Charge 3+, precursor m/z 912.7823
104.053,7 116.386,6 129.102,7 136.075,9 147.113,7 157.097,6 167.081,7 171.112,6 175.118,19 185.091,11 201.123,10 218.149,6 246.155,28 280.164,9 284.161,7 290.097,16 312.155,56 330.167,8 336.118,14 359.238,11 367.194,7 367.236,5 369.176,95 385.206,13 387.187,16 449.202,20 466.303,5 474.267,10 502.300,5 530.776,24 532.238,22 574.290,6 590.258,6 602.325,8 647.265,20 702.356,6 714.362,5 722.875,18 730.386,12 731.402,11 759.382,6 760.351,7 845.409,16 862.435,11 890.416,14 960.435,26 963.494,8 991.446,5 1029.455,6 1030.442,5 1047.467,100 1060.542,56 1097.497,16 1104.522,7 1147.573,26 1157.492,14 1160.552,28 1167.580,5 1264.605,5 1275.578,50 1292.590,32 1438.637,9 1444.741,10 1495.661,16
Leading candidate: SSDLPPHQEIGMPSLSPTMTQGNIAK (confidence 99%)
Chemical formula: C116H190N32O40S2 | Monoisotopic mass: 2735.3259 Da | Mass error: -0.3 ppm | Explained intensity: 31% | Measured neutral mass: 2735.325 Da | Peptide ends: one end was not made by the enzyme
Peak annotations: y1 = 147.113 | y2 = 218.149 | y5 = 502.300 | y7 = 731.402 | y8 = 862.435 | y9 = 963.494 | y10 = 1060.542 | y10^2 = 530.776 | y11 = 1147.573 | y11^2 = 574.290 | y14 = 1444.741 | y14^2 = 722.875 | y22^2 = 1167.580 | b3 = 290.097 | b9 = 991.446 | b10 = 1104.522 | b12 = 1292.590 | y1-H2O = 129.102 | y2-NH3 = 201.123 | y8-NH3 = 845.409 | y14-NH3^2 = 714.362 | internal PSLS = 385.206 | internal PPHQEI = 702.356 | M immonium = 104.053

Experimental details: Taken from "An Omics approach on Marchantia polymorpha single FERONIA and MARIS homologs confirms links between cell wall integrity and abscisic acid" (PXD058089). Source organism: Marchantia polymorpha. Sample details: run type: fraction series; material: thallus with rhizoids; pooled conditions: Tak-1, Tak-2, Mpfer-1, Mpmri-1; extract: strong cation exchange fractionation; fraction: SCX fraction 6. The peptides come from proteins digested with trypsin. Acquired on Q Exactive Plus with HCD.